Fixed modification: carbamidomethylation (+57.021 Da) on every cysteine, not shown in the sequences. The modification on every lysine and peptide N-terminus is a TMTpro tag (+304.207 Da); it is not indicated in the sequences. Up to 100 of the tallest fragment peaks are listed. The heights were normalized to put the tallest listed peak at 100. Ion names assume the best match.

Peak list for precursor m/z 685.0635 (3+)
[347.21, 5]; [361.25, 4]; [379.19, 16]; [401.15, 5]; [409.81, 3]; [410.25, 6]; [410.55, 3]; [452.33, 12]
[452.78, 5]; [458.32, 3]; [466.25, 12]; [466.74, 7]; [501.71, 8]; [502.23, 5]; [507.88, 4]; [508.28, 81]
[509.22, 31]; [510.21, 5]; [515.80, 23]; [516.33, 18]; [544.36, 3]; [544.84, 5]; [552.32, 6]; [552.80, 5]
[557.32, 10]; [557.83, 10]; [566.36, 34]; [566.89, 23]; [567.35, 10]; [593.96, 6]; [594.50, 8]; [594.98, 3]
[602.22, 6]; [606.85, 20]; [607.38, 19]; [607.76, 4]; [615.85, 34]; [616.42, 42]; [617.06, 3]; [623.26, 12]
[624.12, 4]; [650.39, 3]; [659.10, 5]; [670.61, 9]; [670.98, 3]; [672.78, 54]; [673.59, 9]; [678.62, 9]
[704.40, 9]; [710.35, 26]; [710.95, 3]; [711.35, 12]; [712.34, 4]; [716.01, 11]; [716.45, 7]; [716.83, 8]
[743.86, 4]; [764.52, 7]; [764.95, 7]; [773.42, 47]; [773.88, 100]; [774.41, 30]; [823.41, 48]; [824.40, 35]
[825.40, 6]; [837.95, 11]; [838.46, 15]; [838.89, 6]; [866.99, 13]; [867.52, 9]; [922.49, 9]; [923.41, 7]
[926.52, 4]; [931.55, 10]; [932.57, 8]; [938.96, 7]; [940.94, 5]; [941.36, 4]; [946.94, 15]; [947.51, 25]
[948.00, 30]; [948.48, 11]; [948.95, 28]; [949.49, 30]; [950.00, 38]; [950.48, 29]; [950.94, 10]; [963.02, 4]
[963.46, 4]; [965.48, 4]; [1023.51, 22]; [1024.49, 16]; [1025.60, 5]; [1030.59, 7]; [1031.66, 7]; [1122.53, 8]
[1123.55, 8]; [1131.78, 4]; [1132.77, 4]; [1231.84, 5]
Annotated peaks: 379.19 y3 +GFR, 508.28 y4 +E, 623.26 y5 +D, 710.35 y6 +S, 823.41 y7 +I, 922.49 y8 +V, 1023.51 y9 +T, 1122.53 y10 +V, 931.55 b5, 466.25 b5^2, 1030.59 b6 +V, 515.80 b6^2, 1131.78 b7 +T, 566.36 b7^2, 615.85 b8^2 +V, 672.78 b9^2 +I, 716.01 b10^2 +S, 773.88 b11^2 +D, 838.46 b12^2 +E, 866.99 b13^2 +G, 704.40 b3-NH3, 557.32 b2-NH3 or b7-H2O^2, 509.22 y4 13C, 624.12 y5 13C, 923.41 y8 13C, 1024.49 y9 13C
Match: RIFPIVTVISDEGFR - near certain, 99%
Mods: only the fixed ones; Formula: C89[13C]7H154N22[15N]2O25; Calculated mass: 2052.1693 Da; Bonds covered: 9 of 14; Order taken from the database: R1-I5, F14-R15

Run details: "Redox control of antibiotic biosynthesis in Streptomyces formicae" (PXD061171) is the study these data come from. Sample organism: Streptomyces formicae. Enzyme: trypsin. Fragmentation: CID; instrument: Orbitrap Eclipse. Fragment masses are of low resolution, good to about 0.5 m/z.